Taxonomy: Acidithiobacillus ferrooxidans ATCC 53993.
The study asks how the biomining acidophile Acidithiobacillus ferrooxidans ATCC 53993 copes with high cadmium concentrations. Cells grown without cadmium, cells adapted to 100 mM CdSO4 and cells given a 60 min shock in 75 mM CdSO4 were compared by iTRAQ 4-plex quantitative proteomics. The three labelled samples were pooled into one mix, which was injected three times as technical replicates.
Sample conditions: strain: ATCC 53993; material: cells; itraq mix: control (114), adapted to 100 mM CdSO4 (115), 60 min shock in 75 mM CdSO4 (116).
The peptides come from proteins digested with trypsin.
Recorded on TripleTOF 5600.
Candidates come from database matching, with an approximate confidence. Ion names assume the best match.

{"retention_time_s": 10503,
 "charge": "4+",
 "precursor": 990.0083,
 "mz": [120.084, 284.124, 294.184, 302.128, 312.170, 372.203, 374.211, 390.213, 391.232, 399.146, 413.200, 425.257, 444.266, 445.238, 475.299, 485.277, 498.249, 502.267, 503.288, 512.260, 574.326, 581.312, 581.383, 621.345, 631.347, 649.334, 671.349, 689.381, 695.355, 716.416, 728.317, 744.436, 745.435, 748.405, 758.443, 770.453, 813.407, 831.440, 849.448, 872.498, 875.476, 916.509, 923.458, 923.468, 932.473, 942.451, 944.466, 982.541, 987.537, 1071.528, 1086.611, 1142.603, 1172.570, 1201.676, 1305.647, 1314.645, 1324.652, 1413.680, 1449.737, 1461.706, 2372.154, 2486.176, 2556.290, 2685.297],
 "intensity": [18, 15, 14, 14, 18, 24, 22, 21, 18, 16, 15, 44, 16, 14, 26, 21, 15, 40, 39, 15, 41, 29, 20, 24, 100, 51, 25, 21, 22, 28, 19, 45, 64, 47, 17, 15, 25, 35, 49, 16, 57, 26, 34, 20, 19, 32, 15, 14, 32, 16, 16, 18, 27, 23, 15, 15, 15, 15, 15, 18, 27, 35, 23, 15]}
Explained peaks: 425.257 is y3 +HIR | 813.407 is y7 | 942.451 is y8 +E | 1461.706 is y13 | 2372.154 is y22 | 2556.290 is y24 +AL | 1449.737 is y27 2+ +TLQ | 374.211 is b3 +[iTRAQ4plex]-SAA | 502.267 is b4 +Q | 649.334 is b5 +F | 748.405 is b6 +V | 849.448 is b7 +T | 831.440 is b7-H2O | 621.345 is a5 | 284.124 is int GEP
Plausible peptides:
1) [iTRAQ4plex]-SAAQFVTPLTLQALSGEPVRGDLFAATEEAAMDHIR (prob. 90%)
PTMs: an iTRAQ 4-plex tag on the N-terminus; Mass error: -4.6 ppm; Explained intensity: 28%; Cleavages seen: 12 of 35; Neutral mass: 3956.004 Da; Order not shown by the fragments: S1-A3, P8-L9, T10-Q12, A13-L14, S15-L23, F24-E28, A30-D33, H34-R36